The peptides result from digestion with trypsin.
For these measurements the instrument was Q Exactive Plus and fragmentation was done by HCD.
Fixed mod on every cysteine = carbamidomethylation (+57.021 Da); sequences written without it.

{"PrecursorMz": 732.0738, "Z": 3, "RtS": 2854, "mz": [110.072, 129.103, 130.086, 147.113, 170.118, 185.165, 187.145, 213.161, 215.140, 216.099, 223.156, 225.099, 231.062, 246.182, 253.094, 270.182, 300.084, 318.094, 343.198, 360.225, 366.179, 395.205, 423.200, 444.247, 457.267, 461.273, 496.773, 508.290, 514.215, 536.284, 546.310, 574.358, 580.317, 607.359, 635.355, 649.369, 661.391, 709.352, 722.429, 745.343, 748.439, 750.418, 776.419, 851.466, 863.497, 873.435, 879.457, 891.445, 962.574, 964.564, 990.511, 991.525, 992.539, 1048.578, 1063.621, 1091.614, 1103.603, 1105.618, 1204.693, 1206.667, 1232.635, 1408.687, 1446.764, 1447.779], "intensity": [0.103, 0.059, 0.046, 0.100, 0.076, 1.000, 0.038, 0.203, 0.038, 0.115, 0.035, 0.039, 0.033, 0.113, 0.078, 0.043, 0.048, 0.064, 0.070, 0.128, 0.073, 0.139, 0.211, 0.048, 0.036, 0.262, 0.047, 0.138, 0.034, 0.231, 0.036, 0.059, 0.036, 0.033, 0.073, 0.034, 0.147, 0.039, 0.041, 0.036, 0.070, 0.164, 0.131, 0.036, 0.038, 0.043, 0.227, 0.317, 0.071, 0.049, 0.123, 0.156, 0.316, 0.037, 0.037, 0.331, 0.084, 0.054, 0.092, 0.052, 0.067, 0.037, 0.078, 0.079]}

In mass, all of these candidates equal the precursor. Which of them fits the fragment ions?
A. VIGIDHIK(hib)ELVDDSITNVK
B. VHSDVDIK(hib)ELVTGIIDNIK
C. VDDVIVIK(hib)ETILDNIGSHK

(A)
The counts of b and y ions that match are 21 for A, 1 for B and 1 for C.

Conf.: strong, 90%
Annotation: imm(H) (110.07) | y1-18 (129.10) | y1-17 (130.09) | y1 (147.11) | a2 (185.17) | IT-28 internal (187.15) | b2 (213.16) | IT internal (215.14) | TN internal (216.10) | DH-28 internal (225.10) | DD internal (231.06) | y2 (246.18) | DH internal (253.09) | b3 (270.18) | DDS-18 internal (300.08) | DDS internal (318.09) | y3-17 (343.20) | y3 (360.23) | IDH internal (366.18) | GIDH internal (423.20) | y4-17 (444.25) | IK(hib)E internal (457.27) | y4 (461.27) | b9(2+) (546.31) | y5 (574.36) | a6 (607.36) | b6 (635.36) | y6 (661.39) | b7 (748.44) | y7 (776.42) | y8-18 (873.44) | y8 (891.45) | b8 (962.57) | y9 (990.51) | y17(2+) (991.53) | a9 (1063.62) | b9 (1091.61) | y10 (1103.60) | b10 (1204.69) | y11 (1232.64) | y12 (1446.76) | y12 isotope (1447.78)